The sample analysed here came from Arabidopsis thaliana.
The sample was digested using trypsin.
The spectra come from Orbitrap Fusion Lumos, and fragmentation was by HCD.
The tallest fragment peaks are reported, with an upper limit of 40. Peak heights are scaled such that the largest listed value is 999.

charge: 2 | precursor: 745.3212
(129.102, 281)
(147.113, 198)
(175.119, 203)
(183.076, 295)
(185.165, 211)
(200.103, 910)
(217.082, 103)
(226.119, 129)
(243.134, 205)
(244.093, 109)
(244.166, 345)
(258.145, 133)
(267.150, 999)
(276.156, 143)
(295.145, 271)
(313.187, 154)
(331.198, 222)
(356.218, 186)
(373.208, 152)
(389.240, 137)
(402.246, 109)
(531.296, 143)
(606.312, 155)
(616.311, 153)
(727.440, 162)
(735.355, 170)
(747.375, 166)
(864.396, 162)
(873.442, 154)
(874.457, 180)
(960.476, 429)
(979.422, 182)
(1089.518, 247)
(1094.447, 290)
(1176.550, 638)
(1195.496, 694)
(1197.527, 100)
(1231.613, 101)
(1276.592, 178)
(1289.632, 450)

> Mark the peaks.
a2+ at 267.150, y11+ at 1195.496, y2+ at 244.166, y10+ at 1094.447, y1-H2O+ at 129.102, b2+ at 295.145, y1+ at 147.113, y9+ at 979.422, y7+ at 735.355, y8+ at 864.396, y6+ at 606.312

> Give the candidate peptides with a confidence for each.
FFTDDEESSSTPK - firm

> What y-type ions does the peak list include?
y1, y2, y6, y7, y8, y9, y10 and y11.